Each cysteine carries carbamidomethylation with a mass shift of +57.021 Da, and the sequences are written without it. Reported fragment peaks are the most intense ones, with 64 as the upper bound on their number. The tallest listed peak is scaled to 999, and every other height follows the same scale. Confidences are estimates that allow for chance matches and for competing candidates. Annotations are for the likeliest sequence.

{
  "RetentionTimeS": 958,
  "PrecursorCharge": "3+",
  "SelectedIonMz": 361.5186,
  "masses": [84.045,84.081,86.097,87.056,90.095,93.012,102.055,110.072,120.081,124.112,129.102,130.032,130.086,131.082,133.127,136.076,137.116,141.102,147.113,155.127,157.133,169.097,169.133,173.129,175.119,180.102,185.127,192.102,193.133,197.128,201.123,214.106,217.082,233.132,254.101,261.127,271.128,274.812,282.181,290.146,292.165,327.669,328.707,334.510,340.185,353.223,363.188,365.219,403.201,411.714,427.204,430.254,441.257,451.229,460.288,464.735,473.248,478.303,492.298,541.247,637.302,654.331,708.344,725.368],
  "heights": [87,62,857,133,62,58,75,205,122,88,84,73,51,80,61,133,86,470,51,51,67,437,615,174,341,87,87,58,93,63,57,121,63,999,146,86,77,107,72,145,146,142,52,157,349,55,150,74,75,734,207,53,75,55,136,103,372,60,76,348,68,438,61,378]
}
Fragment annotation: L/I immonium (86.097), N immonium (87.056), H immonium (110.072), PA-CO internal (141.102), AL-CO internal (157.133), PA internal (169.097), y1 (175.119), AL internal (185.127), b2-CH4SO (197.128), y3²⁺ (214.106), a2 (233.132), b2 (261.127), y4²⁺ (271.128), y7³⁺ (274.812), LPA internal (282.181), y2 (290.146), y5²⁺ (327.669), prec-CH4SO³⁺ (340.185), y6²⁺ (363.188), b4-CH4SO (365.219), y7-NH3²⁺ (403.201), y7²⁺ (411.714), y3 (427.204), b5-CH4SO (478.303), y4 (541.247), y5-NH3 (637.302), y5 (654.331), y6-NH3 (708.344), y6 (725.368)
Best match: M(+15.99)LPALNHDR (almost certain)
Modified residues: oxidation on M1
Formula: C45H75N15O14S
Monoisotopic mass: 1081.5339 Da
Precursor mass error: +0.1 ppm
Share of listed intensity explained: 66%
Protein match: Methylcytosine dioxygenase TET2 (TET2, Q6N021)
Residues: 1800-1808
Species: Homo sapiens
Neutral mass: 1081.534 Da
Order taken from the database: M1-L2

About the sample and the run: The sample analysed here came from Homo sapiens. Proteolysis: trypsin. The fragmentation method was HCD.